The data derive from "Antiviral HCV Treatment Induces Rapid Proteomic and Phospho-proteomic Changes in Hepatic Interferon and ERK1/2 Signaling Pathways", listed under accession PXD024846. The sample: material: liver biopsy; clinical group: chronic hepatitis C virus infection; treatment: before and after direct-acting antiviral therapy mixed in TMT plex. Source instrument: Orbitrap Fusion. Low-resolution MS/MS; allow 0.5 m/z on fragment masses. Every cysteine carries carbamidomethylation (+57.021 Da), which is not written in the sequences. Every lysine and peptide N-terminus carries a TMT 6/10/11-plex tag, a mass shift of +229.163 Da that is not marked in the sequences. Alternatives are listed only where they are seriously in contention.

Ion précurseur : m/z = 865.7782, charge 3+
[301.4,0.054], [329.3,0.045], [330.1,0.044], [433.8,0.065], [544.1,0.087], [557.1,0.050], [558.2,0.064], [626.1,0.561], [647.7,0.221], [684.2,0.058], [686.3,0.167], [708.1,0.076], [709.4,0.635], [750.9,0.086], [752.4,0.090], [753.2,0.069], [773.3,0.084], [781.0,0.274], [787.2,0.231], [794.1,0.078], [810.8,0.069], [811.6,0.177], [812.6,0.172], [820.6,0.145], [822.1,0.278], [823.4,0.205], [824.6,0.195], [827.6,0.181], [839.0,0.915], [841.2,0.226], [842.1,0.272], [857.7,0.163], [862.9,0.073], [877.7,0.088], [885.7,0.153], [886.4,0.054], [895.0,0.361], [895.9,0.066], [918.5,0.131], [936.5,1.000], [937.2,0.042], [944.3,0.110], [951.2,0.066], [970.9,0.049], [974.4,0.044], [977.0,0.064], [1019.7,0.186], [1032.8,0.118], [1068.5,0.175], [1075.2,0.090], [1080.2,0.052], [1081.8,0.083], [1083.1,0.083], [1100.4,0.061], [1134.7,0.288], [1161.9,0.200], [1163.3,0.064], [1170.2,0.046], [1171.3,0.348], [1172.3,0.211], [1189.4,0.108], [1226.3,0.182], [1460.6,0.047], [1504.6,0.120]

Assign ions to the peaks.
709.4 -> y4; 1068.5 -> y7; 329.3 -> b1; 822.1 -> b10(2+); 886.4 -> b11(2+); 944.3 -> b12(2+); 970.9 -> y13-H3PO4(2+); 626.1 -> b4-H3PO4; 918.5 -> b6-H2O; 773.3 -> b10-H3PO4(2+); 877.7 -> b11-H2O(2+); 895.0 -> b12-H3PO4(2+); 301.4 -> a1; 936.5 -> b6 or y12(2+)

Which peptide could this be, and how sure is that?
1. VVES[Phospho]PDFSKDEDYLGK [98%]

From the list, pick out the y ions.
y4 and y7.

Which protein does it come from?
SEC23-interacting protein (SEC23IP, Q9Y6Y8), residues 923 to 938.

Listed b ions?
b1, b10, b11 and b12.

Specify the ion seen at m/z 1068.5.
m/z 1068.5 is y7: the last 7 residues (DEDYLGK), charge 1+.